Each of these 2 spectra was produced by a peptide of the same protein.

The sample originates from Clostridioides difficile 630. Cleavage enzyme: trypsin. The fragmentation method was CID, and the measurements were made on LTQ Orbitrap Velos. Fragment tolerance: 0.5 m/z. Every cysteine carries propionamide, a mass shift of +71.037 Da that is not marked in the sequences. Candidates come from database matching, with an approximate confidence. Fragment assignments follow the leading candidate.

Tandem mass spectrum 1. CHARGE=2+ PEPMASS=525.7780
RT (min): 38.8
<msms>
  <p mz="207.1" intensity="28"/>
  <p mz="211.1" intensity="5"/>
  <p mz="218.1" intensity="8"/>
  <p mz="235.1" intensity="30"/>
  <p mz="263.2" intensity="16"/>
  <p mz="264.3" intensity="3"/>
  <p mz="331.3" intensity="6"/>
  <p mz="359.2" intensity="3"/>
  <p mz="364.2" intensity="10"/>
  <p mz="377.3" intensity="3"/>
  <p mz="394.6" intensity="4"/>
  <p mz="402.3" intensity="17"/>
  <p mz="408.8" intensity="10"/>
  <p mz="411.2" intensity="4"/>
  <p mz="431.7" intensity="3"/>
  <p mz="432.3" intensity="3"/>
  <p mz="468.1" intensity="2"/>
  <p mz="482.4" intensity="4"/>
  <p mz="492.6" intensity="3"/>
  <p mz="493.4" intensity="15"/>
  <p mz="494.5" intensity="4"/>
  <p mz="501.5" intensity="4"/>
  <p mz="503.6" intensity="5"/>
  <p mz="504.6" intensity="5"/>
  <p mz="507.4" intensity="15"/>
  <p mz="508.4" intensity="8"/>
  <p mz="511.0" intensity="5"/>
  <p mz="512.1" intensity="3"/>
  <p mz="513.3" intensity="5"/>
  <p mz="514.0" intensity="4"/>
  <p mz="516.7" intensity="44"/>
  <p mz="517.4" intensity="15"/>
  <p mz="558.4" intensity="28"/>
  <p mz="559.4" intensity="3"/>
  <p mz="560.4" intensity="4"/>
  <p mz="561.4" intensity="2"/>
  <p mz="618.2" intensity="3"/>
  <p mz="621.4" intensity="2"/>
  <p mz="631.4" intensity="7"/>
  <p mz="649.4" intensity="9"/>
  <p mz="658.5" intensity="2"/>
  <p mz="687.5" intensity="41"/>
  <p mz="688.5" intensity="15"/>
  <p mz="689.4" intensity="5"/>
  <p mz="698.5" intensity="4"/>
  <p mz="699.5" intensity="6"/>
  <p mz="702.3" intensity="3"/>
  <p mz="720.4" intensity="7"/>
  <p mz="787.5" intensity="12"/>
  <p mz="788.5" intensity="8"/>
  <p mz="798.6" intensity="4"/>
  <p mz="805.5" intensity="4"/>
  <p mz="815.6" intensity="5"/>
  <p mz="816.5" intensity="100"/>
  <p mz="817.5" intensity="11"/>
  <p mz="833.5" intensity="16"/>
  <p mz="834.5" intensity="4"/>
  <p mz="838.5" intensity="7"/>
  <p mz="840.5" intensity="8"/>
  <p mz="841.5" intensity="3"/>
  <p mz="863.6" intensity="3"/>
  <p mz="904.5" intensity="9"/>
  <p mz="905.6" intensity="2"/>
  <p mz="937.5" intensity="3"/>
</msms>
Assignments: y3 331.3, y4 402.3, y5 501.5, y6 558.4, y7 687.5, y8 816.5, y8^2 408.8, y9^2 482.4, b2 235.1, b3 364.2, b4 493.4, b6 649.4, b7 720.4, b8 833.5, b9 904.5, y8-18 798.6, b6-18 631.4, b7-18 702.3, a2 207.1, a8 805.5, parent-18^2 516.7, b4 isotope 494.5, y6 isotope 559.4, y7 isotope 688.5, y8 isotope 817.5, b8 isotope 834.5, b9 isotope 905.6
Suggested sequence: SFEEGVAIAK
Match confidence: almost certain
Could also be: none in contention

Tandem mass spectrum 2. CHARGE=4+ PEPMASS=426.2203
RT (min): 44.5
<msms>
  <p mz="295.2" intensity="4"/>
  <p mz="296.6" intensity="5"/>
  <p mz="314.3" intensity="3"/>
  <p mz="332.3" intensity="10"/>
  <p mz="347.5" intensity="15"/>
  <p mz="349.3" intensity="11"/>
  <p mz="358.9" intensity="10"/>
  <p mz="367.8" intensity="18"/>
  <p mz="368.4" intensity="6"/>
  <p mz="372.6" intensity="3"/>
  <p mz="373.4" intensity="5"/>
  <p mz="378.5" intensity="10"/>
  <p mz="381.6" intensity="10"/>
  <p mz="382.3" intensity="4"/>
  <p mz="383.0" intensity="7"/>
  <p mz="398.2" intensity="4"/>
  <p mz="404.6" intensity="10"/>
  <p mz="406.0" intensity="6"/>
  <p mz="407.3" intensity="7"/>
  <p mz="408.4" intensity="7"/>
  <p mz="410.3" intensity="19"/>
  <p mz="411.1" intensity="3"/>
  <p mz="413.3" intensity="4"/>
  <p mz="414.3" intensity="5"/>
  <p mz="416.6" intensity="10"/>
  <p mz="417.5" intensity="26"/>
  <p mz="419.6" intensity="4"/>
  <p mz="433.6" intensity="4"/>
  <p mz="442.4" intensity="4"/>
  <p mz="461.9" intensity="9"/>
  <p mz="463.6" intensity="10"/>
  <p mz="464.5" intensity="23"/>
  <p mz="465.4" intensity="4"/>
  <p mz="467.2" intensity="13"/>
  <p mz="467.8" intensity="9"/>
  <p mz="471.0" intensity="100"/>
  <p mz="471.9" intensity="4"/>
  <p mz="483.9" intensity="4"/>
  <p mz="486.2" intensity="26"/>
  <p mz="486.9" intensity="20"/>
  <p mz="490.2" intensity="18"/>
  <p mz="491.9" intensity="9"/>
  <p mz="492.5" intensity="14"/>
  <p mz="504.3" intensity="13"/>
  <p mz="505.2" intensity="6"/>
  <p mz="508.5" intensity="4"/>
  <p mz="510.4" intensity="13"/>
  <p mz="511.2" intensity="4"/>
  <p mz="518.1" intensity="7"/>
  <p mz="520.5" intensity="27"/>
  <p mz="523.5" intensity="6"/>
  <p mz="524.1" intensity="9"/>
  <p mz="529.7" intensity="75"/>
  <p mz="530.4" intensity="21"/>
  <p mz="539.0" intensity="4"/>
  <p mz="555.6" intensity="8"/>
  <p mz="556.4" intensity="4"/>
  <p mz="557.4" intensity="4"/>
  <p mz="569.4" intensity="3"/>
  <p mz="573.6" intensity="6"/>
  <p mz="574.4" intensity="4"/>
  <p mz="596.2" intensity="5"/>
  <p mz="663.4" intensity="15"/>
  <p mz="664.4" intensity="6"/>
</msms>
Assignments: y5 569.4, y9^2 471.0, y10^2 520.5, b3 349.3, b6 663.4, b6^2 332.3, b8^2 410.3, b6 isotope 664.4
Suggested sequence: SM(+15.99)NKDAVGQSVHTIAK
Match confidence: almost certain
Could also be: none in contention

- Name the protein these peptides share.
  Succinate-semialdehyde dehydrogenase (NAD(P)+) (sucD, Q185L7).

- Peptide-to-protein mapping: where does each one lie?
  SMNKDAVGQSVHTIAK (297-312), SFEEGVAIAK (354-363).

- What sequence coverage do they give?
  They cover 26 of 463 residues (6%).